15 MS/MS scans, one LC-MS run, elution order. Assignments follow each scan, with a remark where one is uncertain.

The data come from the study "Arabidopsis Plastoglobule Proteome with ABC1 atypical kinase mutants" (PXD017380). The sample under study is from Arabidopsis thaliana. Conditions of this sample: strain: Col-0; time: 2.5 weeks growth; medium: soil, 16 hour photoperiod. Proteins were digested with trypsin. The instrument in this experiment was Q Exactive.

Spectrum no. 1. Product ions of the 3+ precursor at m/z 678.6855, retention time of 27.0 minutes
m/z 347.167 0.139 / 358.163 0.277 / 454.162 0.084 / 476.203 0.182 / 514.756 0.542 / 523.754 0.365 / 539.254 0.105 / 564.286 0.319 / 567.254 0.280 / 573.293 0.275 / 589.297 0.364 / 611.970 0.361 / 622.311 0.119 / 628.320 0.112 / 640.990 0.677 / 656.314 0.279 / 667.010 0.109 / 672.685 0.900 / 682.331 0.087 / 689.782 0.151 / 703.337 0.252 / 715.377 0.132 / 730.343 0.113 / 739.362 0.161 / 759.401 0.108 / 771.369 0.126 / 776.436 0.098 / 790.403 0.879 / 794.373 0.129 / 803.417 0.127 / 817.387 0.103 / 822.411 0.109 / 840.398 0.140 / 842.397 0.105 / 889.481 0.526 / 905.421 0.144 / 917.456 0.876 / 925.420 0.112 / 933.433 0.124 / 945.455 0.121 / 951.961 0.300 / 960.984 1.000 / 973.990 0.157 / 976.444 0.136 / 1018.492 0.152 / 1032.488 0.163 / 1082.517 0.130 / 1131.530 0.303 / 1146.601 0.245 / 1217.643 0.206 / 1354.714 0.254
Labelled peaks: -
Proposed peptides: none found

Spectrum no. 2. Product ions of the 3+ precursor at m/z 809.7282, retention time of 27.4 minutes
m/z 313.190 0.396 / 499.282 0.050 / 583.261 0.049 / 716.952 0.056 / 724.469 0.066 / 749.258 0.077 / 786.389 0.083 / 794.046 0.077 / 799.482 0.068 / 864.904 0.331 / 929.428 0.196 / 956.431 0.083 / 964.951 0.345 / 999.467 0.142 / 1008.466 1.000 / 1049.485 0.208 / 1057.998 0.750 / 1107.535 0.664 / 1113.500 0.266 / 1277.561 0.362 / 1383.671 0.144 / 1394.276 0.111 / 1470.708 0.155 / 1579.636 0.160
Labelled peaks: 1008.466 is y21^2, 1057.998 is y22^2, 1107.535 is y23^2, 313.190 is b3, 964.951 is y20^2, 864.904 is y18^2, 1049.485 is y22-NH3^2, 929.428 is y19^2, 1470.708 is y15, 1383.671 is y14, 999.467 is y21-H2O^2, 956.431 is y20-NH3^2, 499.282 is b5
Proposed peptides: {"NVVVSAEGSNSGSGSSSSEAYKVPK": "fairly confident, 90%"}

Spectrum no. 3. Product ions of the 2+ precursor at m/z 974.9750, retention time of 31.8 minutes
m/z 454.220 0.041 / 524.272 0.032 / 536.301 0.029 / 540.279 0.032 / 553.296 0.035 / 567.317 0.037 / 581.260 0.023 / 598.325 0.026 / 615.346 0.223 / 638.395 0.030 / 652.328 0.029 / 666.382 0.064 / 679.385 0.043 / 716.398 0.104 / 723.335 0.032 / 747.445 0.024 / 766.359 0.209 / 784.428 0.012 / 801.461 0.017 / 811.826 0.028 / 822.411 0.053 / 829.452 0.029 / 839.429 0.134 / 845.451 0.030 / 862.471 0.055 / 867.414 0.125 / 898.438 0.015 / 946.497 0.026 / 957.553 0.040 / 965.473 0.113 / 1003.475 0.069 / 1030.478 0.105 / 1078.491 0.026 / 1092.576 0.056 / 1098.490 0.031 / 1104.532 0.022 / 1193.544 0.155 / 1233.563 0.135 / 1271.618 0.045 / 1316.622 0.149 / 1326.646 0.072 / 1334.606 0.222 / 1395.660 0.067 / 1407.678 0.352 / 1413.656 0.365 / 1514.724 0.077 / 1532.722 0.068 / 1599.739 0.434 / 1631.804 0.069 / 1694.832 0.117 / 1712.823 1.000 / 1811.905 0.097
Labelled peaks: 1712.823 is y16, 1599.739 is y15, 1413.656 is y14, 615.346 is y6, 1334.606 is b12, 1316.622 is b12-H2O, 1233.563 is b11, 1694.832 is y16-H2O, 716.398 is y7, 1811.905 is y17, 1514.724 is b14-H2O, 1326.646 is y13, 1631.804 is b15, 1003.475 is b9, 1532.722 is b14, 1395.660 is y14-H2O, 845.451 is y8, 536.301 is b4, 598.325 is y6-NH3, 946.497 is y9, 1104.532 is b10
Proposed peptides: {"HVLWSN[Ammonia-loss]GPETETPTVGNK": "leaning, 70%", "another sequence or form": "doubtful, 30%"}

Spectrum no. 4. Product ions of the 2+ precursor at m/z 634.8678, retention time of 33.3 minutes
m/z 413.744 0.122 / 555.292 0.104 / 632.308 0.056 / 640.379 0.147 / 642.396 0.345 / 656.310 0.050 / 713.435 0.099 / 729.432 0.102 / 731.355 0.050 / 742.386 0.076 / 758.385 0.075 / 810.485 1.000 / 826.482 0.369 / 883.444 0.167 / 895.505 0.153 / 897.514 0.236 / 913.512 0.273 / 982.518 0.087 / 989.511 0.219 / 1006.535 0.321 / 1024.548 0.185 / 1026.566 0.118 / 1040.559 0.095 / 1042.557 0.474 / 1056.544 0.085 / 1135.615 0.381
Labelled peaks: 1042.557 is y10, 826.482 is y8, 642.396 is y6, 913.512 is y9, 1024.548 is y10-H2O, 895.505 is y9-H2O, 413.744 is y8^2, 713.435 is y7
Proposed peptides: {"LIESP[Oxidation]APGIISR": "doubtful, 30%", "LIESPAP[Oxidation]GIISR": "doubtful, 10%", "another sequence or form": "tentative, 60%"}
Too few site-determining ions to place the modification firmly.

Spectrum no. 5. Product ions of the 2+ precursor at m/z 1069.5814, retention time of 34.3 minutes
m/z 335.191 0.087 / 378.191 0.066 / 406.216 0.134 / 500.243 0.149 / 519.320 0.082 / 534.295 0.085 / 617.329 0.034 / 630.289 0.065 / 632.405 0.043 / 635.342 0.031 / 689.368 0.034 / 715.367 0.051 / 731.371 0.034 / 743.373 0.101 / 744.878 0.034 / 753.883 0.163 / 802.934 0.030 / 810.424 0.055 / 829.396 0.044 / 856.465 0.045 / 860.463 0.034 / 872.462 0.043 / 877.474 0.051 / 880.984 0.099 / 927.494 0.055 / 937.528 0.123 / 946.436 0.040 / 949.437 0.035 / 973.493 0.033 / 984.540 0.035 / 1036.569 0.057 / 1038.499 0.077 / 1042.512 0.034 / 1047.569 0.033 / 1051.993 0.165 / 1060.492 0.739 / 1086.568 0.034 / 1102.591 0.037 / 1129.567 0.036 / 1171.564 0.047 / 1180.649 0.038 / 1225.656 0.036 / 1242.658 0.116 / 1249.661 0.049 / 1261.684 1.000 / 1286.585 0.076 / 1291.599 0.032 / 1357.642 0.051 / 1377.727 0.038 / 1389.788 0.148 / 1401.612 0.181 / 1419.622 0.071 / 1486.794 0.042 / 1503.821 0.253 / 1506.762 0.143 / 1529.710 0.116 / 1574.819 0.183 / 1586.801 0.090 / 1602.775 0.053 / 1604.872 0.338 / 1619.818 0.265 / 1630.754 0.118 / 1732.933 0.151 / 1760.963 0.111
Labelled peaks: -
Proposed peptides: no reliable match

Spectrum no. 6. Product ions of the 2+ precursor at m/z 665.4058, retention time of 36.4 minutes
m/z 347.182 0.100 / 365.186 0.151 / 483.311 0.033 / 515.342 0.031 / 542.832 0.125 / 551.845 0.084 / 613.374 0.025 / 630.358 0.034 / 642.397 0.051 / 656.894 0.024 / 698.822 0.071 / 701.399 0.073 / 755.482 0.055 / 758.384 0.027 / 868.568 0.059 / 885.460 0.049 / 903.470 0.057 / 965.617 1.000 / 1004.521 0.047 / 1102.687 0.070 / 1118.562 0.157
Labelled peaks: 965.617 is y9, 542.832 is y10-H2O^2, 347.182 is b3-H2O, 551.845 is y10^2, 1102.687 is y10, 868.568 is y8, 755.482 is y7, 642.397 is y6, 483.311 is y9^2, 656.894 is precursor-NH3^2
Proposed peptides: {"NLHPLLSIGLPR": "fairly confident, 90%"}

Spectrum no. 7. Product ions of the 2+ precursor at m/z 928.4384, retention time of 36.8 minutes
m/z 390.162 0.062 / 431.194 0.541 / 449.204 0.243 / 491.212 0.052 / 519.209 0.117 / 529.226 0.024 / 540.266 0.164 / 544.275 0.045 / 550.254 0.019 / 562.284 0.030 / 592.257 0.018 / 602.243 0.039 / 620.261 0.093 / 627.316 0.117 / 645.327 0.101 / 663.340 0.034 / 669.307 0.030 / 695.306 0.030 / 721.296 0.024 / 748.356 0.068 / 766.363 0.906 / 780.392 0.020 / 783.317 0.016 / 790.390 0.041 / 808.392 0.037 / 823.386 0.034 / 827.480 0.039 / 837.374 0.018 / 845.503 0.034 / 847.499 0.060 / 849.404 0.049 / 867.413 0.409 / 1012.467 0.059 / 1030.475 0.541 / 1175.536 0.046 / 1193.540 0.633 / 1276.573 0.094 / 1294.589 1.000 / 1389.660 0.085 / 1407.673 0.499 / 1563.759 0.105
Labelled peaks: 1294.589 is y10, 766.363 is y6, 1193.540 is y9, 431.194 is b3-H2O, 1030.475 is y8, 1407.673 is y11, 867.413 is y7, 449.204 is b3, 540.266 is y4, 519.209 is internal PEYE, 1563.759 is y12, 645.327 is b5-H2O, 1276.573 is y10-H2O, 620.261 is internal PEYET, 1389.660 is y11-H2O, 748.356 is y6-H2O, 1012.467 is y8-H2O, 491.212 is internal YTPE, 849.404 is y7-H2O, 1175.536 is y9-H2O, 544.275 is b4-H2O, 808.392 is b6-H2O, 663.340 is b5, 562.284 is b4, 669.307 is y5
Proposed peptides: {"EYK[Formyl]LTYYTPEYETK": "fairly confident, 90%"}

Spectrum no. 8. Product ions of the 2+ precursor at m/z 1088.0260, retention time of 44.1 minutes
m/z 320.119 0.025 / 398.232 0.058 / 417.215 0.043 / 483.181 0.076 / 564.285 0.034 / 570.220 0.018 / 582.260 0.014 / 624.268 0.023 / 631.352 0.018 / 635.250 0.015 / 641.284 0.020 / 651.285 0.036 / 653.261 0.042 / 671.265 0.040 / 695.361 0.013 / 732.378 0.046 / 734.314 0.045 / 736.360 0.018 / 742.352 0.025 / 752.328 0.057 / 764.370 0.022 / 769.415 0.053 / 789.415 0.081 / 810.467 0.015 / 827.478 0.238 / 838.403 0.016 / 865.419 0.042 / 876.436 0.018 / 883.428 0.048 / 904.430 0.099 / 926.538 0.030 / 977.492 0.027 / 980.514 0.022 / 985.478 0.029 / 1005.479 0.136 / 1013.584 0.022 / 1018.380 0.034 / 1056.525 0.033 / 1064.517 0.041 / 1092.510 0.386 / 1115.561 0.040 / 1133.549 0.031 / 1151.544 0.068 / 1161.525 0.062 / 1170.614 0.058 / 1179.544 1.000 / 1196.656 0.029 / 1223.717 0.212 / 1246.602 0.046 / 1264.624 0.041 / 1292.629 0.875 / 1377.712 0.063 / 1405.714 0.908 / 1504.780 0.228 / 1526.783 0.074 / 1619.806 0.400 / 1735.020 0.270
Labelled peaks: 1179.544 is y12, 1405.714 is y14, 1292.629 is y13, 1619.806 is y16, 1092.510 is y11, 1504.780 is y15, 1005.479 is y10, 904.430 is y9, 1161.525 is y12-H2O, 752.328 is b7-H2O, 883.428 is b8, 732.378 is y7, 865.419 is b8-H2O, 653.261 is b6-H2O, 671.265 is b6, 564.285 is y5, 985.478 is y19-NH3^2
Proposed peptides: {"TSYGFDVLLSSTS[Formyl]GPAFNAGR": "leaning, 75%", "TSYGFDVLLSST[Formyl]SGPAFNAGR": "doubtful, 15%", "another sequence or form": "doubtful, 10%"}
Too few site-determining ions to place the modification firmly.

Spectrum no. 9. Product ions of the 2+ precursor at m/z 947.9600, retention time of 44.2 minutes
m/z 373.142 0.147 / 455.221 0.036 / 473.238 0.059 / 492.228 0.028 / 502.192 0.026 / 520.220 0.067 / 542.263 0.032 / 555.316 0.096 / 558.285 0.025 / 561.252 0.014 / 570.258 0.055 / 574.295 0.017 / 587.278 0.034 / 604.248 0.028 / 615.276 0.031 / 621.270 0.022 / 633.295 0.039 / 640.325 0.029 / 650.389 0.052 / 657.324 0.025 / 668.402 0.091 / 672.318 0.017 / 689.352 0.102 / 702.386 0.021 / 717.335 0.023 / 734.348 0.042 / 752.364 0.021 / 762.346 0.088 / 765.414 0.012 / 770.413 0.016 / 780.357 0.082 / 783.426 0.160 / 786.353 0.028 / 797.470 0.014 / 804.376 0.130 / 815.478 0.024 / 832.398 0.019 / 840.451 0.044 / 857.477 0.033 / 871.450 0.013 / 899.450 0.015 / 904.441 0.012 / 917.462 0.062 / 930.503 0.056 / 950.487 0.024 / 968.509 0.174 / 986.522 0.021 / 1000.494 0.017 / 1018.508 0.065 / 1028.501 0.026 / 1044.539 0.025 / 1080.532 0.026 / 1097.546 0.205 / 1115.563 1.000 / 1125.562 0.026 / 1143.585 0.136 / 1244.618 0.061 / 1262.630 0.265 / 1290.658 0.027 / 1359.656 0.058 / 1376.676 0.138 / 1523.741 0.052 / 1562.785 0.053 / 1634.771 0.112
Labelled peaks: 1115.563 is y10, 1262.630 is y11, 1097.546 is y10-H2O, 1376.676 is y12, 804.376 is y7, 689.352 is y6, 555.316 is internal PTIDK, 668.402 is internal PTIDKL, 762.346 is b6-H2O, 780.357 is b6, 1018.508 is y9, 917.462 is y8, 1244.618 is y11-H2O, 1359.656 is y12-NH3, 1562.785 is b13, 1523.741 is y13, 633.295 is b5, 615.276 is b5-H2O, 558.285 is y10^2, 752.364 is a6, 1000.494 is y9-H2O, 672.318 is y6-NH3, 899.450 is y8-H2O, 561.252 is y5
Proposed peptides: {"[Formyl]-EITFNFPTIDKLDGQE": "tentative, 55%", "EIT[Formyl]FNFPTIDKLDGQE": "doubtful, 35%", "another sequence or form": "doubtful, 10%"}
Too few site-determining ions to place the modification firmly.

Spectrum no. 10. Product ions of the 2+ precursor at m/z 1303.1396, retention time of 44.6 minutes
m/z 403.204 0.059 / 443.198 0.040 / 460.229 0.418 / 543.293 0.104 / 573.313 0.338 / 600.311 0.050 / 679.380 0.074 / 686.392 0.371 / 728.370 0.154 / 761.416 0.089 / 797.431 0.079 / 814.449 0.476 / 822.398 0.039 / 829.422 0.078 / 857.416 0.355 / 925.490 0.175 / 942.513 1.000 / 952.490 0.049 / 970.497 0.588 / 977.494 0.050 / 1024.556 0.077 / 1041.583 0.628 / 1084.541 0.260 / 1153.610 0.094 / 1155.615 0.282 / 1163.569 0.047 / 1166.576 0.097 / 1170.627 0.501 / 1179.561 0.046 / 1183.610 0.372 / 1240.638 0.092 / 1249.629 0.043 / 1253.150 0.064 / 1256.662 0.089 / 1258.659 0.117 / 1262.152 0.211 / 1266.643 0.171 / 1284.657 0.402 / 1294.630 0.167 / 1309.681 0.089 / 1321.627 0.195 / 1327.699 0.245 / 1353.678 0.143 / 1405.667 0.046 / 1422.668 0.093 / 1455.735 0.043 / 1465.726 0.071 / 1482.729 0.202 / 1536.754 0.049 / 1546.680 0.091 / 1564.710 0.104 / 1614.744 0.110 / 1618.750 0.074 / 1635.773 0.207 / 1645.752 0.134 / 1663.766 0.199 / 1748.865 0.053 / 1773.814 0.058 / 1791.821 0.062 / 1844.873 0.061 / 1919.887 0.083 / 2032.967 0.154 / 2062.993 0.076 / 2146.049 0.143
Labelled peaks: 942.513 is y8, 1041.583 is y9, 970.497 is b9, 1170.627 is y10, 814.449 is y7, 460.229 is y4, 1284.657 is b12, 1183.610 is b11, 686.392 is y6, 857.416 is b8, 573.313 is y5, 1155.615 is a11, 1084.541 is b10, 1635.773 is y14, 1663.766 is b15, 1321.627 is y11, 925.490 is y8-NH3, 1266.643 is b12-H2O, 1294.630 is precursor-NH3^2, 728.370 is b7, 2032.967 is b18, 2146.049 is b19, 1645.752 is b15-H2O, 543.293 is b5, 1166.576 is b11-NH3, 1422.668 is y12, 1546.680 is b14-H2O, 1256.662 is a12, 1919.887 is b17, 797.431 is y7-NH3, 829.422 is a8, 1024.556 is y9-NH3, 2062.993 is y18, 1618.750 is y14-NH3, 1791.821 is b16, 403.204 is y3, 1773.814 is b16-H2O, 1748.865 is y15, 600.311 is b6, 952.490 is b9-H2O, 443.198 is y4-NH3
Proposed peptides: {"GRDTLGQEINVTC[Trioxidation]EVQQLLGNNR": "fairly confident, 90%"}

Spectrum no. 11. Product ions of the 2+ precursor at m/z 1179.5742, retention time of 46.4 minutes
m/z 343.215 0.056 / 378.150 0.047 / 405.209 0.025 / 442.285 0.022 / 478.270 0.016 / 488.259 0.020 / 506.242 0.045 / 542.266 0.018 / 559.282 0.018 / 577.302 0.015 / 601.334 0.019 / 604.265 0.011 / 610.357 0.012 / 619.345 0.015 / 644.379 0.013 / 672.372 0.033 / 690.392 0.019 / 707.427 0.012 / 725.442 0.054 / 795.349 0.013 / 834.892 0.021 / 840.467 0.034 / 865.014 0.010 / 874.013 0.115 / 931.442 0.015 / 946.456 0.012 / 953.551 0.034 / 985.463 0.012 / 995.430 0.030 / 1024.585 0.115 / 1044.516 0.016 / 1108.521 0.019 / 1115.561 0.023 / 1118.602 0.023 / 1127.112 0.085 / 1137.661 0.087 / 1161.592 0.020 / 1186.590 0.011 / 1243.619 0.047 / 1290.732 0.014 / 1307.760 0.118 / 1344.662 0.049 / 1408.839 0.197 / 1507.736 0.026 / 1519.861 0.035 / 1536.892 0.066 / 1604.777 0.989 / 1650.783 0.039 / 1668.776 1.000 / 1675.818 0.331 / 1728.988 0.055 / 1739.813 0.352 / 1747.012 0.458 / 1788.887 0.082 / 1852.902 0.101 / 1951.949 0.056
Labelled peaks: 1668.776 is y14, 1604.777 is y14-CH4SO, 1739.813 is y15, 1675.818 is y15-CH4SO, 1852.902 is y16, 1344.662 is y12-CH4SO, 1243.619 is y11-CH4SO, 672.372 is b6-H2O, 995.430 is y7, 1115.561 is y9-CH4SO, 834.892 is y14^2, 1161.592 is b11-H2O, 601.334 is b5-H2O, 1108.521 is y8, 1044.516 is y8-CH4SO, 619.345 is b5, 795.349 is y5, 1186.590 is y10-CH4SO
Proposed peptides: {"TLQYLAPYTGAALAEYFM[Oxidation]YR": "fairly confident, 85%", "another sequence or form": "doubtful, 15%"}

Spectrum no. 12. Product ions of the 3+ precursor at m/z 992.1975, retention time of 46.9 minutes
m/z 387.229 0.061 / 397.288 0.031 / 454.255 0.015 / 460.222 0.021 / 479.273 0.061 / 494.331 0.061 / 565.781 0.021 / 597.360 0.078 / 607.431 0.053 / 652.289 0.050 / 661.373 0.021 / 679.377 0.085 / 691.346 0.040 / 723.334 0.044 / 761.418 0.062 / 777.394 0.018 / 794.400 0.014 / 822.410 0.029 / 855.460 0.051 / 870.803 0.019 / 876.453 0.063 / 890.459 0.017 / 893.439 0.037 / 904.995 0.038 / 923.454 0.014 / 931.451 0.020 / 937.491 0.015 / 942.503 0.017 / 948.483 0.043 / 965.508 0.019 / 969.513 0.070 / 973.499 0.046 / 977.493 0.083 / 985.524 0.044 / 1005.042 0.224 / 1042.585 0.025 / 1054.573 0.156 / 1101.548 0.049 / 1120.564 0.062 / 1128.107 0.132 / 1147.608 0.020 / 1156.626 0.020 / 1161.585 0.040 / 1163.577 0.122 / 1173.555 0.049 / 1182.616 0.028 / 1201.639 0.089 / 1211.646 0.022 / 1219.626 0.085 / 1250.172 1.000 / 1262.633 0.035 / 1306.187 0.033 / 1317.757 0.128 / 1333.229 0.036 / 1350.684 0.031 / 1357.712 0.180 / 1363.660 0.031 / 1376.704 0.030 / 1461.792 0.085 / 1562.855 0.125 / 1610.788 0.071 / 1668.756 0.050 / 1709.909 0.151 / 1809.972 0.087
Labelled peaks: 1250.172 is y23^2, 1005.042 is y19^2, 1357.712 is y25^2, 1054.573 is y20^2, 1709.909 is y16, 1128.107 is y21^2, 1317.757 is y12, 1562.855 is y15, 1201.639 is y22^2, 1461.792 is y14, 969.513 is y18^2, 387.229 is y7^2, 855.460 is y16^2, 1101.548 is b20^2, 948.483 is b8-H2O, 691.346 is internal PFFVAE, 904.995 is y17^2, 460.222 is internal SQPF
Proposed peptides: {"FLSQPFFVAEVFTGSPGKYVGLAE[Methyl]TIR": "tentative, 60%", "FLSQPFFVAEVFTGSPGK[Methyl]YVGLAETIR": "doubtful, 15%", "FLSQPFFVAEVFTGSPGKYVGLAETIR[Methyl]": "doubtful, 5%", "another sequence or form": "doubtful, 20%"}
Too few site-determining ions to place the modification firmly.

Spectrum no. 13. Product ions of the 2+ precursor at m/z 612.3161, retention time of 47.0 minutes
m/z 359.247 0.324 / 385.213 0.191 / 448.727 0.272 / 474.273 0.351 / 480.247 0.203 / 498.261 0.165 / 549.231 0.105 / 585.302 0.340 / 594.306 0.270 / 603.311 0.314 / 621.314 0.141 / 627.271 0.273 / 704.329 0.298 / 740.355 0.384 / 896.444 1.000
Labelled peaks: 896.444 is y8, 740.355 is y6, 474.273 is y4, 603.311 is precursor-H2O^2, 627.271 is y5, 448.727 is y8^2, 385.213 is b4, 498.261 is y9^2
Proposed peptides: {"DLVGVLEDAIR and an aluminium ion in place of three protons (+23.958 Da), position not fixed by the fragments": "fairly confident, 90%"}

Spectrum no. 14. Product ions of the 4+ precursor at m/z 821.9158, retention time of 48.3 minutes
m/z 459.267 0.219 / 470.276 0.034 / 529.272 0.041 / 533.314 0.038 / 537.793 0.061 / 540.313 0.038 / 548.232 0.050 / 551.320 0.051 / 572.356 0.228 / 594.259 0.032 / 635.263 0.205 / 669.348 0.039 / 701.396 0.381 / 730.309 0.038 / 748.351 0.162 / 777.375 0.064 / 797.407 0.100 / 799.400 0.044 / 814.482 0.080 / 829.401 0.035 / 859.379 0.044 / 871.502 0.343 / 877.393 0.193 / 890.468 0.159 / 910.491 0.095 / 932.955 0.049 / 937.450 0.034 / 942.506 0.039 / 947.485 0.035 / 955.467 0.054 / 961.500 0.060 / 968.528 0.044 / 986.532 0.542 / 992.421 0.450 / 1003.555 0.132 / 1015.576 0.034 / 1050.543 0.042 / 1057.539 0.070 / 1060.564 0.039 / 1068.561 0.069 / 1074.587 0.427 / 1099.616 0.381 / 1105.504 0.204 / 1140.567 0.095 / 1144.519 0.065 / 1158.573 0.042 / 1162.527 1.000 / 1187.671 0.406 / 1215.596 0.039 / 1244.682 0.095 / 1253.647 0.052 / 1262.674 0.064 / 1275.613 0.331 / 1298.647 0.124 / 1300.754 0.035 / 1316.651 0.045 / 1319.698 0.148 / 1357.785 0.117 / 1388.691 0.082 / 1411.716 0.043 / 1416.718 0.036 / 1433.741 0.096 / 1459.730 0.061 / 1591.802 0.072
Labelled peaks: 986.532 is y9, 701.396 is y6, 1099.616 is y10, 871.502 is y8, 572.356 is y5, 459.267 is y4, 1319.698 is y12, 1298.647 is b12-H2O, 1433.741 is y13, 1244.682 is y11-H2O, 814.482 is y7, 1591.802 is y15, 1068.561 is b10, 1262.674 is y11, 955.467 is b9, 551.320 is b6-H2O, 1316.651 is b12, 968.528 is y9-H2O, 1411.716 is b13-H2O, 1050.543 is b10-H2O, 1215.596 is b11, 669.348 is internal PLTVEE, 1416.718 is y13-NH3
Proposed peptides: {"SAPLTVEEQIM[Oxidation]TIYTGTNGYLDGLEIGQVR": "confident, 99%"}

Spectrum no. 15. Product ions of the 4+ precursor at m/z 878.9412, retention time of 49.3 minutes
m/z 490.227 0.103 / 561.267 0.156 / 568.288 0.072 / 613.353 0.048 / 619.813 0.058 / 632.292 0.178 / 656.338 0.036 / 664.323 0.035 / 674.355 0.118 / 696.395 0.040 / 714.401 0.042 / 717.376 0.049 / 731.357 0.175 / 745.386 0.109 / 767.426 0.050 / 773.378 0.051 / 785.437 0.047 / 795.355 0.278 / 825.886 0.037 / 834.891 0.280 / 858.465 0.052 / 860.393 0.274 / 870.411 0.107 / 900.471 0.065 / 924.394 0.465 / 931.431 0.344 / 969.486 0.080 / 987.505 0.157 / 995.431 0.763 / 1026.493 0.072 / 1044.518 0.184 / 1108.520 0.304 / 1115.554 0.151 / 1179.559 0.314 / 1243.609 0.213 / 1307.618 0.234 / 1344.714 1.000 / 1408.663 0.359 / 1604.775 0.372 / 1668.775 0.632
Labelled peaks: 995.431 is y7, 1668.775 is y14, 924.394 is y6, 1604.775 is y14-CH4SO, 1408.663 is y12, 931.431 is y7-CH4SO, 1179.559 is y9, 1108.520 is y8, 834.891 is y14^2, 795.355 is y5, 860.393 is y6-CH4SO, 1307.618 is y11, 1243.609 is y11-CH4SO, 1044.518 is y8-CH4SO, 632.292 is y4, 731.357 is y5-CH4SO, 987.505 is b10, 561.267 is internal PYTGAA, 1115.554 is y9-CH4SO, 674.355 is internal PATLQY, 870.411 is y15^2, 969.486 is b10-H2O, 568.288 is y4-CH4SO, 900.471 is b9, 767.426 is b8-H2O, 613.353 is b6, 785.437 is b8, 714.401 is b7, 696.395 is b7-H2O, 825.886 is y14-H2O^2
Proposed peptides: {"TIVVAETADSPATLQYLAPYTGAALAEYFM[Oxidation]YR": "fairly confident, 90%"}